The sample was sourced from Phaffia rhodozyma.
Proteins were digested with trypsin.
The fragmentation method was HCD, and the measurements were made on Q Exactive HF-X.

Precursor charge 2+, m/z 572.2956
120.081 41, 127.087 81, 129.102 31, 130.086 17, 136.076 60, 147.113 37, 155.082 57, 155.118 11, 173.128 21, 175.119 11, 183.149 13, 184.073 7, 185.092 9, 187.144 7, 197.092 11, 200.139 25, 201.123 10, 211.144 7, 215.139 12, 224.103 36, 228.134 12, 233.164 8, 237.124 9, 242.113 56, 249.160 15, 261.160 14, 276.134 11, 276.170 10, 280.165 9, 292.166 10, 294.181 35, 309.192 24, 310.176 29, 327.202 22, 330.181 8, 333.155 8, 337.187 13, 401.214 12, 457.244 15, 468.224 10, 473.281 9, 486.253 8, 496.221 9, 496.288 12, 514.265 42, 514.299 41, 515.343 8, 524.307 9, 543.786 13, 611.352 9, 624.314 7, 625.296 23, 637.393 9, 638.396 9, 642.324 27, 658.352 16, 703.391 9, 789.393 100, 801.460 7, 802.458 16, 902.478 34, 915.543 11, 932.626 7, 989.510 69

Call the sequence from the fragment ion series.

Precursor m/z 572.2956, charge 2+, neutral mass 1142.577 Da.

Reading the y ions from the C-terminus, with water plus a proton (19.018) as the start:
y1 147.113: +128.095 = K
y2 294.181: +147.068 = F
y3 457.244: +163.063 = Y
y4 514.265: +57.021 = G
y5 642.324: +128.059 = Q
y6 789.393: +147.069 = F
y7 902.478: +113.085 = L/I
y8 989.510: +87.032 = S
Subtract the last y ion from the whole peptide (MH+): 154.07 = maybe G + P; order not shown

Reading from the N-terminal end, the b series starts at a proton (1.007):
b2 155.082: +154.075 = maybe G + P; order not shown
b3 242.113: +87.031 = S

Combined: {154.075}SLFQGYFK. These steps give only the mass of each gap. Each L may be isoleucine.

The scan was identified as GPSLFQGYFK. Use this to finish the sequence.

154.075 Da is GP, whose residues add up to 154.074.
Total: 1142.576 Da calculated, 1142.577 Da from the precursor.

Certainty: 99%
Labelled peaks: 147.113 [y1], 294.181 [y2], 457.244 [y3], 514.265 [y4], 642.324 [y5], 789.393 [y6], 902.478 [y7], 989.510 [y8], 543.786 [y9++], 155.082 [b2], 242.113 [b3], 129.102 [y1-H2O], 130.086 [y1-NH3], 276.170 [y2-H2O], 625.296 [y5-NH3], 486.253 [y8-H2O++], 224.103 [b3-H2O], 337.187 [b4-H2O], 127.087 [a2], 173.128 [internal SL-CO], 185.092 [internal PS], 201.123 [internal SL], 233.164 [internal LF-CO], 261.160 [internal LF], 276.134 [internal FQ], 333.155 [internal FQG], 496.221 [internal FQGY], 120.081 [imm F], 136.076 [imm Y]